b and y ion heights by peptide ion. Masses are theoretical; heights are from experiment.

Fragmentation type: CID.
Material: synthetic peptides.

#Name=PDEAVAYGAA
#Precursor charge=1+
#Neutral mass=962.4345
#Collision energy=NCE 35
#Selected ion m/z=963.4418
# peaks
(342.130,70) b3
(413.167,110) b4
(452.214,10) y5
(512.235,170) b5
(551.282,40) y6
(583.272,310) b6
(622.320,20) y7
(746.336,719) b7
(751.362,20) y8
(803.357,250) b8
(874.394,999) b9

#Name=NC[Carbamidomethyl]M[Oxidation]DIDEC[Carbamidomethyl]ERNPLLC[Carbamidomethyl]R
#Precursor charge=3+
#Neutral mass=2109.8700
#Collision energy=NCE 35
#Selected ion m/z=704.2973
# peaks
(275.081,90) b2
(329.689,40) y5++
(335.150,20) y2
(422.116,30) b3
(448.234,40) y3
(464.761,40) y7++
(529.282,40) y8++
(537.143,40) b4
(561.318,30) y4
(609.298,150) y9++
(650.227,50) b5
(658.370,100) y5
(670.239,30) b10++
(673.819,320) y10++
(727.261,30) b11++
(731.332,589) y11++
(765.254,40) b6
(772.413,30) y6
(787.874,260) y12++
(832.329,10) b13++
(845.388,549) y13++
(888.871,10) b14++
(894.297,20) b7
(918.906,999) y14++
(998.921,10) y15++

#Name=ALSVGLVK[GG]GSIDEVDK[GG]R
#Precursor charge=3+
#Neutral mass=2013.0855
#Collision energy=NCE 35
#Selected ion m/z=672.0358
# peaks
(272.160,40) b3
(371.229,40) b4
(380.701,20) y5++
(417.257,320) y2
(428.250,20) b5
(438.215,50) y6++
(470.285,20) b9++
(494.757,70) y7++
(513.801,30) b10++
(532.284,130) y3
(538.273,70) y8++
(541.334,50) b6
(566.783,300) y9++
(570.343,20) b11++
(627.856,90) b12++
(631.352,120) y4
(640.403,90) b7
(687.852,220) y10++
(692.378,20) b13++
(737.386,190) y11++
(741.912,50) b14++
(760.395,70) y5
(793.928,150) y12++
(799.425,150) b15++
(822.439,999) y13++
(871.973,150) y14++
(875.422,120) y6
(882.541,100) b8
(915.489,549) y15++
(920.494,20) b16++
(939.562,20) b9
(972.031,10) y16++
(988.506,20) y7
(1026.594,20) b10
(1075.538,10) y8
(1132.559,30) y9
(1139.678,20) b11

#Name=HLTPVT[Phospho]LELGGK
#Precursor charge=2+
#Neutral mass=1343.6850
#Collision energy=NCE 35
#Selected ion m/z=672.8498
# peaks
(204.134,10) y2
(251.150,999) b2
(261.156,120) y3
(308.687,30) y6++
(352.198,440) b3
(365.170,320) b6++
(374.240,280) y4
(399.194,40) y7++
(421.712,10) b7++
(448.728,80) y8++
(449.251,50) b4
(486.234,200) b8++
(497.254,140) y9++
(503.282,180) y5
(542.776,240) b9++
(547.778,90) y10++
(548.319,170) b5
(571.286,70) b10++
(604.320,120) y11++
(616.366,589) y6
(797.380,110) y7
(842.417,70) b7
(896.449,170) y8
(971.460,280) b8
(993.502,969) y9
(1084.544,120) b9
(1094.549,759) y10
(1141.565,40) b10
(1198.587,50) b11
(1207.633,70) y11

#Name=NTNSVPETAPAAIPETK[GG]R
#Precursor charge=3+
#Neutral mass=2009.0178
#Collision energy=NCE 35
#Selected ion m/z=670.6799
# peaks
(216.098,40) b2
(330.141,10) b3
(372.704,140) y5++
(417.257,40) y2
(429.246,20) y6++
(500.283,20) y8++
(516.241,120) b5
(518.305,30) y3
(548.809,100) y9++
(584.328,30) y10++
(613.294,20) b6
(634.852,30) y11++
(647.347,20) y4
(744.400,340) y5
(747.899,999) y13++
(797.433,150) y14++
(840.949,50) y15++
(857.484,30) y6
(897.971,130) y16++
(914.421,20) b9
(1096.611,40) y9
(1153.548,20) b12
(1266.632,10) b13

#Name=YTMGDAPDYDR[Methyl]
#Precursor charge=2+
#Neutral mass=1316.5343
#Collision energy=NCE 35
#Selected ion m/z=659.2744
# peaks
(189.135,10) y1
(265.118,100) b2
(304.162,70) y2
(340.156,20) y5++
(375.674,70) y6++
(396.159,20) b3
(433.188,10) y7++
(453.180,80) b4
(461.699,30) y8++
(467.225,90) y3
(527.219,649) y9++
(568.207,240) b5
(577.743,120) y10++
(582.252,110) y4
(639.244,280) b6
(679.305,999) y5
(736.297,20) b7
(750.342,509) y6
(851.324,40) b8
(865.369,210) y7
(922.390,619) y8
(1014.387,20) b9
(1053.431,480) y9
(1129.414,40) b10
(1154.478,20) y10